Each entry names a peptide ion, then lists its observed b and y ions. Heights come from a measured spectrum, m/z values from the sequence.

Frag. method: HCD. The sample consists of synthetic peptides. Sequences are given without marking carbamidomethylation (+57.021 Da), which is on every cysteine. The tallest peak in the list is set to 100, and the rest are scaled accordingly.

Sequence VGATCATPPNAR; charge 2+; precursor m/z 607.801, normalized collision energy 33
157.097 : 11.0 [b(2)]
175.119 : 3.0 [y(1)]
228.134 : 10.0 [b(3)]
246.156 : 2.0 [y(2)]
329.182 : 6.0 [b(4)]
443.714 : 3.0 [y(8)²⁺]
457.252 : 7.0 [y(4)]
489.213 : 2.0 [b(5)]
494.237 : 2.0 [y(9)²⁺]
554.305 : 100.0 [y(5)]
560.250 : 2.0 [b(6)]
655.352 : 39.0 [y(6)]
661.297 : 2.0 [b(7)]
726.389 : 38.0 [y(7)]
886.420 : 32.0 [y(8)]
987.468 : 8.0 [y(9)]
1058.505 : 2.0 [y(10)]
1115.526 : 4.0 [y(11)]

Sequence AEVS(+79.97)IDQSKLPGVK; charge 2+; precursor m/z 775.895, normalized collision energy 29
147.113 : 22.0 [y(1)]
201.087 : 29.0 [b(2)]
300.155 : 9.0 [b(3)]
303.203 : 5.0 [y(3)]
400.255 : 100.0 [y(4)]
513.340 : 24.0 [y(5)]
626.321 : 10.0 [y(11)²⁺]
641.434 : 8.0 [y(6)]
728.466 : 16.0 [y(7)]
856.525 : 12.0 [y(8)]
971.552 : 51.0 [y(9)]
1151.534 : 11.0 [b(10)]
1251.634 : 6.0 [y(11)]

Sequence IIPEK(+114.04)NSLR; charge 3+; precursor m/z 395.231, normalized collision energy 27
175.119 : 4.0 [y(1)]
227.175 : 7.0 [b(2)]
288.203 : 1.0 [y(2)]
366.212 : 1.0 [y(5)²⁺]
375.235 : 3.0 [y(3)]
479.259 : 100.0 [y(7)²⁺]
489.278 : 6.0 [y(4)]
535.801 : 1.0 [y(8)²⁺]
731.416 : 13.0 [y(5)]
860.458 : 13.0 [y(6)]

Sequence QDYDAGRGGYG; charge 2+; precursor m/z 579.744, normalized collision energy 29
239.103 : 16.0 [y(2)]
244.093 : 32.0 [b(2)]
319.156 : 1.0 [y(7)²⁺]
407.156 : 11.0 [b(3)]
458.201 : 5.0 [y(9)²⁺]
460.696 : 1.0 [b(9)²⁺]
509.247 : 7.0 [y(5)]
522.183 : 1.0 [b(4)]
566.268 : 86.0 [y(6)]
637.305 : 100.0 [y(7)]
752.332 : 87.0 [y(8)]
806.343 : 1.0 [b(7)]
915.396 : 76.0 [y(9)]
920.386 : 4.0 [b(9)]
1030.422 : 26.0 [y(10)]

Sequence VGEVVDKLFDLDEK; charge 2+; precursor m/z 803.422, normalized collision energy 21
147.113 : 32.0 [y(1)]
276.155 : 100.0 [y(2)]
286.140 : 27.0 [b(3)]
385.208 : 37.0 [b(4)]
391.182 : 25.0 [y(3)]
484.277 : 25.0 [b(5)]
504.266 : 89.0 [y(4)]
599.304 : 42.0 [b(6)]
611.322 : 15.0 [y(10)²⁺]
619.293 : 23.0 [y(5)]
660.856 : 48.0 [y(11)²⁺]
665.848 : 14.0 [b(12)²⁺]
725.377 : 30.0 [y(12)²⁺]
727.398 : 23.0 [b(7)]
730.369 : 13.0 [b(13)²⁺]
753.888 : 28.0 [y(13)²⁺]
766.362 : 34.0 [y(6)]
840.483 : 26.0 [b(8)]
879.446 : 32.0 [y(7)]
987.551 : 19.0 [b(9)]
1007.541 : 53.0 [y(8)]
1102.578 : 73.0 [b(10)]
1122.568 : 49.0 [y(9)]
1215.662 : 15.0 [b(11)]
1221.636 : 40.0 [y(10)]
1320.705 : 9.0 [y(11)]
1330.689 : 100.0 [b(12)]
1459.731 : 24.0 [b(13)]

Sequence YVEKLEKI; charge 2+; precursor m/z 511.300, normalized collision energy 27
132.102 : 25.0 [y(1)]
260.197 : 24.0 [y(2)]
263.139 : 55.0 [b(2)]
380.234 : 7.0 [y(6)²⁺]
389.239 : 8.0 [y(3)]
392.182 : 9.0 [b(3)]
429.768 : 16.0 [y(7)²⁺]
445.753 : 20.0 [b(7)²⁺]
630.419 : 23.0 [y(5)]
633.361 : 9.0 [b(5)]
759.461 : 100.0 [y(6)]
762.403 : 29.0 [b(6)]
858.529 : 25.0 [y(7)]
890.498 : 11.0 [b(7)]

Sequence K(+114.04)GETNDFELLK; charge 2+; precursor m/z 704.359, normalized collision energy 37
147.113 : 100.0 [y(1)]
260.197 : 79.0 [y(2)]
300.167 : 20.0 [b(2)]
373.281 : 52.0 [y(3)]
380.167 : 8.0 [b(6)²⁺]
429.209 : 29.0 [b(3)]
502.324 : 26.0 [y(4)]
530.257 : 28.0 [b(4)]
649.392 : 33.0 [y(5)]
759.327 : 33.0 [b(6)]
764.419 : 18.0 [y(6)]
878.462 : 19.0 [y(7)]
906.395 : 24.0 [b(7)]
979.509 : 34.0 [y(8)]
1035.438 : 40.0 [b(8)]
1108.552 : 20.0 [y(9)]
1148.522 : 22.0 [b(9)]
1165.573 : 62.0 [y(10)]

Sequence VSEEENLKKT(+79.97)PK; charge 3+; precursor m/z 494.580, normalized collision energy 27
187.108 : 10.0 [b(2)]
244.166 : 11.0 [y(2)]
454.752 : 1.0 [y(7)²⁺]
519.273 : 3.0 [y(8)²⁺]
553.275 : 1.0 [y(4)]
583.794 : 7.0 [y(9)²⁺]
648.316 : 34.0 [y(10)²⁺]
681.370 : 1.0 [y(5)]
691.832 : 100.0 [y(11)²⁺]

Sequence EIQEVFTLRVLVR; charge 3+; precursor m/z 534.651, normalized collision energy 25
175.119 : 2.0 [y(1)]
243.134 : 7.0 [b(2)]
371.193 : 3.0 [b(3)]
378.266 : 4.0 [y(6)²⁺]
428.790 : 20.0 [y(7)²⁺]
502.324 : 80.0 [y(8)²⁺]
551.858 : 54.0 [y(9)²⁺]
616.380 : 97.0 [y(10)²⁺]
680.409 : 100.0 [y(11)²⁺]

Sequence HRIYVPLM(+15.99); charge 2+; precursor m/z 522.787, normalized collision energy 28
166.053 : 48.0 [y(1)]
279.137 : 9.0 [y(2)]
294.167 : 3.0 [b(2)]
335.195 : 10.0 [b(5)²⁺]
376.190 : 66.0 [y(3)]
383.722 : 31.0 [b(6)²⁺]
407.251 : 2.0 [b(3)]
440.264 : 8.0 [b(7)²⁺]
475.258 : 4.0 [y(4)]
570.315 : 11.0 [b(4)]
669.383 : 100.0 [b(5)]
766.436 : 2.0 [b(6)]
879.520 : 42.0 [b(7)]
907.507 : 2.0 [y(7)]

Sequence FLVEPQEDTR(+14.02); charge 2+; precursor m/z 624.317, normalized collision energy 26
261.160 : 59.0 [b(2)]
290.182 : 13.0 [y(2)]
360.228 : 21.0 [b(3)]
380.185 : 39.0 [y(6)²⁺]
405.209 : 2.0 [y(3)]
444.707 : 3.0 [y(7)²⁺]
489.271 : 15.0 [b(4)]
494.241 : 4.0 [y(8)²⁺]
534.252 : 2.0 [y(4)]
550.783 : 3.0 [y(9)²⁺]
662.310 : 3.0 [y(5)]
759.363 : 100.0 [y(6)]
888.406 : 39.0 [y(7)]
958.452 : 1.0 [b(8)]
987.474 : 41.0 [y(8)]
1100.558 : 1.0 [y(9)]

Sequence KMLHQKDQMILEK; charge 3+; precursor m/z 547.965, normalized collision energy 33
147.113 : 93.9 [y(1)]
255.646 : 6.1 [b(4)²⁺]
260.143 : 10.2 [b(2)]
276.155 : 51.0 [y(2)]
319.676 : 6.1 [b(5)²⁺]
373.227 : 12.2 [b(3)]
383.723 : 14.3 [b(6)²⁺]
389.239 : 55.1 [y(3)]
441.237 : 20.4 [b(7)²⁺]
502.324 : 26.5 [y(4)]
502.776 : 14.3 [y(8)²⁺]
505.266 : 20.4 [b(8)²⁺]
510.286 : 36.7 [b(4)]
566.805 : 12.2 [y(9)²⁺]
570.786 : 38.8 [b(9)²⁺]
627.328 : 57.1 [b(10)²⁺]
633.364 : 24.5 [y(5)]
635.335 : 93.9 [y(10)²⁺]
638.344 : 22.4 [b(5)]
683.870 : 26.5 [b(11)²⁺]
691.877 : 71.4 [y(11)²⁺]
748.392 : 18.4 [b(12)²⁺]
757.397 : 100.0 [y(12)²⁺]
761.423 : 26.5 [y(6)]
766.439 : 4.1 [b(6)]
876.450 : 42.9 [y(7)]
1004.544 : 26.5 [y(8)]
1009.525 : 4.1 [b(8)]
1132.603 : 18.4 [y(9)]
1140.565 : 2.0 [b(9)]
1253.649 : 2.0 [b(10)]
1269.662 : 2.0 [y(10)]

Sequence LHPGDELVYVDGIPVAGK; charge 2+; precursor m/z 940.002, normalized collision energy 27
147.113 : 1.0 [y(1)]
204.134 : 5.0 [y(2)]
251.150 : 69.0 [b(2)]
275.171 : 8.0 [y(3)]
348.203 : 1.0 [b(3)]
471.293 : 44.0 [y(5)]
520.251 : 3.0 [b(5)]
641.398 : 13.0 [y(7)]
648.317 : 2.0 [b(12)²⁺]
649.294 : 3.0 [b(6)]
753.385 : 1.0 [b(14)²⁺]
756.425 : 8.0 [y(8)]
762.378 : 5.0 [b(7)]
814.930 : 100.0 [y(16)²⁺]
855.493 : 8.0 [y(9)]
861.446 : 10.0 [b(8)]
883.460 : 11.0 [y(17)²⁺]
1018.557 : 23.0 [y(10)]
1024.510 : 4.0 [b(9)]
1117.625 : 10.0 [y(11)]
1123.578 : 4.0 [b(10)]
1230.709 : 4.0 [y(12)]
1238.605 : 6.0 [b(11)]
1295.627 : 5.0 [b(12)]
1359.752 : 3.0 [y(13)]
1408.711 : 18.0 [b(13)]
1474.779 : 1.0 [y(14)]
1531.800 : 3.0 [y(15)]
1604.832 : 2.0 [b(15)]
1628.853 : 51.0 [y(16)]
1675.869 : 1.0 [b(16)]